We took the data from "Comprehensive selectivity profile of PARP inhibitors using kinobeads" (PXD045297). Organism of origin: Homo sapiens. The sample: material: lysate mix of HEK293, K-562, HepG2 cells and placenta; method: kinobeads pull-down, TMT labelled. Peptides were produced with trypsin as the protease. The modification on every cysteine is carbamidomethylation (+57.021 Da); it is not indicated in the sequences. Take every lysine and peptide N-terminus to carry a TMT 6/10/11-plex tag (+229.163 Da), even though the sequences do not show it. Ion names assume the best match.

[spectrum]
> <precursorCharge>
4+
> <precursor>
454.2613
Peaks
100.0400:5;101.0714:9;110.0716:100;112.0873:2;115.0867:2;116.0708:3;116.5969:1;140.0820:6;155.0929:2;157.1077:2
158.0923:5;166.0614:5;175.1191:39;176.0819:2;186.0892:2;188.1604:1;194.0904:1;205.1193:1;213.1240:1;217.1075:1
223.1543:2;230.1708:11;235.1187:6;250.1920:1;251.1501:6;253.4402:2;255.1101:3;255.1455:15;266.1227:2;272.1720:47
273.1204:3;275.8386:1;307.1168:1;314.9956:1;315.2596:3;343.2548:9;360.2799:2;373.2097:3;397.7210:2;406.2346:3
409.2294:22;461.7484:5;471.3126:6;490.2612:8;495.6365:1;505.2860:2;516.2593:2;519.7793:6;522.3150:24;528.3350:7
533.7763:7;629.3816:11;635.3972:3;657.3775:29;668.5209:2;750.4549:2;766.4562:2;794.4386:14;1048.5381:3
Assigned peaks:
110.0716,imm. H
272.1720,y2
175.1191,y1
657.3775,b4
522.3150,y4
409.2294,y3
255.1455,y2-17
794.4386,b5
629.3816,a4
230.1708,tag ion
101.0714,imm. Q
343.2548,b1
490.2612,b7^2+
528.3350,b3
533.7763,b8^2+
251.1501,int IH
235.1187,int HP
471.3126,b2
461.7484,b6^2+
158.0923,y1-17
315.2596,a1
1048.5381,b8-18
255.1101,int QGS-18
273.1204,int QGS
635.3972,y5
505.2860,y4-17
397.7210,b5^2+
112.0873,imm. R-17
186.0892,int QG
157.1077,y1-18
266.1227,int HQ
223.1543,int IH-28
205.1193,y3^2+
Peptide call: LQGEHQGSLIIHPR
How sure: 99%
Runners-up: n/a
Calculated monoisotopic mass: 1813.0162 Da
Backbone bonds with an ion: 13 of 13
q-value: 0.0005
Neutral mass: 1813.016 Da